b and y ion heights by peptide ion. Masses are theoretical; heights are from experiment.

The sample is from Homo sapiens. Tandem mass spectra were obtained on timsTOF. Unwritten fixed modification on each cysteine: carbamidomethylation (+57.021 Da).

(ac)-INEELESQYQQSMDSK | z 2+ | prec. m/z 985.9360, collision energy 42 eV
349.172 33 y3
399.187 76 b3
480.212 72 y4
528.230 62 b4
567.244 22 y5
641.314 40 b5
695.303 100 y6
770.357 65 b6
823.361 29 y7
857.389 52 b7
985.447 58 b8
986.425 87 y8
1114.483 38 y9
1201.515 45 y10
1276.569 38 b10
1404.628 46 b11
1443.642 45 y12

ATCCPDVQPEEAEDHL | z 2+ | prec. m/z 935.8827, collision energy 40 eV
333.123 21 b3
384.188 28 y3
493.153 29 b4
513.230 38 y4
584.267 53 y5
590.206 64 b5
705.233 19 b6
713.310 26 y6
804.302 41 b7
842.353 23 y7
932.360 100 b8
939.405 71 y8
1067.464 25 y9
1158.455 32 b10
1166.532 11 y10
1281.559 17 y11
1378.612 15 y12
1538.643 12 y13

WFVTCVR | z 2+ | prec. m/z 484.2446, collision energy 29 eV
274.187 11 y2
433.223 7 b3
434.218 8 y3
535.266 92 y4
634.334 92 y5
781.403 100 y6